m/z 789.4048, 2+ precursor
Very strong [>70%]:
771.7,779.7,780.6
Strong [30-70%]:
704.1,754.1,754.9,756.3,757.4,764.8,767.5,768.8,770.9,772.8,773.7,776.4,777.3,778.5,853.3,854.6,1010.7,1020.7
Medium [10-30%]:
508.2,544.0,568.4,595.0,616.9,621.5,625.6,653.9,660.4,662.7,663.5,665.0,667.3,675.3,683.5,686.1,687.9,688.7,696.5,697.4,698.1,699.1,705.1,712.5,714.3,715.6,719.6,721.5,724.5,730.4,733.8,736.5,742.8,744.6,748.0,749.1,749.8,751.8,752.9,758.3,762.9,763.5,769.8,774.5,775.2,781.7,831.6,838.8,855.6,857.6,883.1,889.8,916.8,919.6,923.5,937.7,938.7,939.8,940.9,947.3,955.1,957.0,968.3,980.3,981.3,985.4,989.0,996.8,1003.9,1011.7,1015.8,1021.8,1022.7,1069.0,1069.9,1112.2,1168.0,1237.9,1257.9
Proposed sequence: M(+15.99)GSYLGVAAASVNPPK, probability 85%
Modified residues: oxidation on M1; Monoisotopic mass: 1576.7919 Da; Precursor error: +2.0 ppm; Share of listed intensity explained: 7%; Cleavages seen: 3 of 15; Precursor neutral mass: 1576.795 Da
Annotation:
m/z 712.5: y7
m/z 854.6: y9
m/z 1010.7: y11
m/z 568.4: b5
m/z 724.5: b7
m/z 855.6: y9 isotope
m/z 1011.7: y11 isotope

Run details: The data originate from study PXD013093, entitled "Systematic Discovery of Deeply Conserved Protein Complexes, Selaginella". The sample is from Selaginella moellendorffii. Sample details: run type: fraction series; material: green tissue; extract: native protein extract, size exclusion chromatography; fraction: SEC fraction 12. Peptides were produced with trypsin as the protease. What were the spectra measured on? Orbitrap Fusion Lumos. Fragment m/z values are accurate only to about 0.5.